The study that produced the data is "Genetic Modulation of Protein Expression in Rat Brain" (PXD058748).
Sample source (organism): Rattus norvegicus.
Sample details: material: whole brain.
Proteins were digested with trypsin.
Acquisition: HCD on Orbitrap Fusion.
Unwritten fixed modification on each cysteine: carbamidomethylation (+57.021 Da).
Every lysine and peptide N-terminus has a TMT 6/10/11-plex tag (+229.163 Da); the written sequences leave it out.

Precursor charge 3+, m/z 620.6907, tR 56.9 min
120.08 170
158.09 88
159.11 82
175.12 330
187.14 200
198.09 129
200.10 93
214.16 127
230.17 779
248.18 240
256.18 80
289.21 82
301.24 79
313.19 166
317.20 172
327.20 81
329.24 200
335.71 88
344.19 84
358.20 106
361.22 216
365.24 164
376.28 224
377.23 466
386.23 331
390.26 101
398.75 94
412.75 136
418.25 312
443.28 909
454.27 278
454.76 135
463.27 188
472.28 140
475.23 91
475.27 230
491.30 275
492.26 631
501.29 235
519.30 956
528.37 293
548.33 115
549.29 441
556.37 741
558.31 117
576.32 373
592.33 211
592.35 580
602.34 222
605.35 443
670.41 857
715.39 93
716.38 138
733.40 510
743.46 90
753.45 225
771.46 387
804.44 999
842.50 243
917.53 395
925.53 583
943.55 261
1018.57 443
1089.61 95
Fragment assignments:
ion	m/z
y1 +R	175.12
y3 +SV	361.22
y4 +M	492.26
y5 +L	605.35
y6 +Q	733.40
y7 +A	804.44
y8 +L	917.53
y9 +T	1018.57
y10 +A	1089.61
b1 +V	329.24
b2 +N	443.28
b3 +I	556.37
b4 +N	670.41
b5 +T	771.46
b6 +A	842.50
b7 +T	943.55
y1-NH3	158.09
y2-H2O	256.18
y3-NH3	344.19
y4-NH3	475.23
y6-H2O	715.39
y6-NH3	716.38
y6-H2O 2+	358.20
b5-H2O	753.45
b7-H2O	925.53
a1	301.24
a3	528.37
a5	743.46
internal AQ	200.10
internal LAQ	313.19
whole tag	230.17
Interpretation: VNINTATLAQLMSVR
Match confidence: almost certain, 99%
Chemical formula: C77[13C]4H143N22[15N]O24S | Monoisotopic mass: 1859.0502 Da | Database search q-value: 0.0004 | Neutral mass: 1859.050 Da | Order not shown by the fragments: S13-V14